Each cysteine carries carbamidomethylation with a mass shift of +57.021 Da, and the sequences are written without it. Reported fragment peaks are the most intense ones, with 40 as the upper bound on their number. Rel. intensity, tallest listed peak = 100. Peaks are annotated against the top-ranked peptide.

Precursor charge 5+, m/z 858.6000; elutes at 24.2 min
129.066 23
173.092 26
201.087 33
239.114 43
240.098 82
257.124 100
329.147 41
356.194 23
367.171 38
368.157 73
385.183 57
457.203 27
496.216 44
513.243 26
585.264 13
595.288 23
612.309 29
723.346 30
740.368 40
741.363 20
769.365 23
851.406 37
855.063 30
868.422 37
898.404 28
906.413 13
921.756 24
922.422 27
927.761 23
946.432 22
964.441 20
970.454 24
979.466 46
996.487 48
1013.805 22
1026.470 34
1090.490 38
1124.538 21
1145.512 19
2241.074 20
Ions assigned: a2 at 173.09; b2 at 201.09; b3 at 329.15; y3 at 356.19; internal QQQ at 385.18; b4 at 457.20; internal QQQQ at 513.24; b5 at 585.26; y5-NH3 at 595.29; y5 at 612.31; y6-NH3 at 723.35; y6 at 740.37; y7-NH3 at 851.41; y7 at 868.42; y8-NH3 at 979.47; y8 at 996.49; y9 at 1124.54
Candidate: AEQQQQQQQQQQQQHQHQQQQQQQQQQQQQQHLS via the M+1 peak (40%)
Precursor neutral mass: 4287.964 Da (M+1 peak)

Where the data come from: Derived from Homo sapiens. The experiment used HCD for fragmentation.